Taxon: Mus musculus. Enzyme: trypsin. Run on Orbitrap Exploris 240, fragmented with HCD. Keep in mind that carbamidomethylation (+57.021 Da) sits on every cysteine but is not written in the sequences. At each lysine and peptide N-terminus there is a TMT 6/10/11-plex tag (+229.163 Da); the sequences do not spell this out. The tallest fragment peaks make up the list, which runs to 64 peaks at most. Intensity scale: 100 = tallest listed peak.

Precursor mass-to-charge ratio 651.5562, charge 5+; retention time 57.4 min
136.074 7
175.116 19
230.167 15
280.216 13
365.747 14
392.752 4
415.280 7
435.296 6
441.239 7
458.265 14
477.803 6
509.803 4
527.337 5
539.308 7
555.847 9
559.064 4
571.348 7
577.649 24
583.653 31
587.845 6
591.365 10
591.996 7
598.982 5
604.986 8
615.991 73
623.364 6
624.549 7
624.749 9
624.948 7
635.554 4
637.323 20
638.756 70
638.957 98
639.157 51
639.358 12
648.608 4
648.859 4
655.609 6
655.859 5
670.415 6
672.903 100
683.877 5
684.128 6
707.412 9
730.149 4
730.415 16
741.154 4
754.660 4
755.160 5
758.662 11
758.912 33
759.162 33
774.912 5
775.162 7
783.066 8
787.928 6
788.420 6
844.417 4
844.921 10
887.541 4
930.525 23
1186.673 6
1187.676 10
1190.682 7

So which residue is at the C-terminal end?
The residue is arginine (R).

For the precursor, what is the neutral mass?
Applying (m/z − 1.00728) × 5 yields 3252.745 Da.

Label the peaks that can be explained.
y10 2+ (672.903) | p-CH4SO 5+ isotope (638.957) | y14 3+ (615.991) | p-CH4SO 5+ (638.756) | p-CH4SO 5+ 2nd isotope (639.157) | y8 (930.525) | b13 3+ (637.323) | y1 (175.116) | y11 2+ (730.415) | tag ion (230.167) | y4 (458.265) | p-CH4SO 5+ 3rd isotope (639.358) | imm Y (136.074) | y5 (571.348) | y4-NH3 (441.239) | b8 2+ (623.364) | y12 2+ (787.928) | y6 (670.415) | b7 2+ (587.845) | b12 3+ (598.982) | b5 2+ (509.803)

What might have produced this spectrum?
KM(ox)NLGVGAYRDDN(deam)GKPYVLPSVR
ID confidence: 0.98

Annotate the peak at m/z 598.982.
m/z 598.982, ion b12 3+, the first 12 residues (KMNLGVGAYRDD), charge 3+.